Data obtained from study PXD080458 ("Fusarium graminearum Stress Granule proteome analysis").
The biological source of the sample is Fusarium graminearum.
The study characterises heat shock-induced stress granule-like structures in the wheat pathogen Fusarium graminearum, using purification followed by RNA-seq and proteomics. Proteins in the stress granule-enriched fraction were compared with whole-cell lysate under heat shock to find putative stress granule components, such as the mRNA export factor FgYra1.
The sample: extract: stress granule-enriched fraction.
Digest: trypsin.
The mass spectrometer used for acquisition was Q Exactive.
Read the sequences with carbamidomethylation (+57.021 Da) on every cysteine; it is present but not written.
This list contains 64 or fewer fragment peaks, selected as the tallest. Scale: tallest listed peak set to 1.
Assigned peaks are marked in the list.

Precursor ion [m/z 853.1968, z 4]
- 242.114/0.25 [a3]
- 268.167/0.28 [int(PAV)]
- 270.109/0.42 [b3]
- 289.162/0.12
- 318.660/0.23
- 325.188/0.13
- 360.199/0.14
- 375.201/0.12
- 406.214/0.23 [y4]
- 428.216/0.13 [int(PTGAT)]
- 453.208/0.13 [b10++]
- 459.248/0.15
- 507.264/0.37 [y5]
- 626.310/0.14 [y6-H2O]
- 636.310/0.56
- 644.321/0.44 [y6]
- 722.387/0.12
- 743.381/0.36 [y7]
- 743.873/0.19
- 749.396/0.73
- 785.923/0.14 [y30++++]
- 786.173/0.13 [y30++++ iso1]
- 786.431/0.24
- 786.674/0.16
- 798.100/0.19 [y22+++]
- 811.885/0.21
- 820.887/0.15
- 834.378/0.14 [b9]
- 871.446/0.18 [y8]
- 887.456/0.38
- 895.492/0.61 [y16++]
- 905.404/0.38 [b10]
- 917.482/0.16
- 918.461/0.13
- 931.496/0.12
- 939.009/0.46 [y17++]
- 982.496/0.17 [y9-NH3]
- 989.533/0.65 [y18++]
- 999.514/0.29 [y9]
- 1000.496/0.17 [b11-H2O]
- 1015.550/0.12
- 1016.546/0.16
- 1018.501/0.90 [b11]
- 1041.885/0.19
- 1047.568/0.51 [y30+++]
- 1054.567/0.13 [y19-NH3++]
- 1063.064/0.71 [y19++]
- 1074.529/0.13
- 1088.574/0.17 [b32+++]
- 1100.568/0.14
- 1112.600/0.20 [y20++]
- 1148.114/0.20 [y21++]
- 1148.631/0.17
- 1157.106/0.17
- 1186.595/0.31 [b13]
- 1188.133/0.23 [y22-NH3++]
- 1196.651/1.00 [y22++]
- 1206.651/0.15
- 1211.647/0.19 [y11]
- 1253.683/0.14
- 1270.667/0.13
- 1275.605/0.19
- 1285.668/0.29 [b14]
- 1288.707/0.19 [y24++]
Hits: {"[Delta:H(2)C(2)]-DGAPTGATHAIPAVFTSPIRPDIVQQVHTGMAK": "65%", "other": "35%"}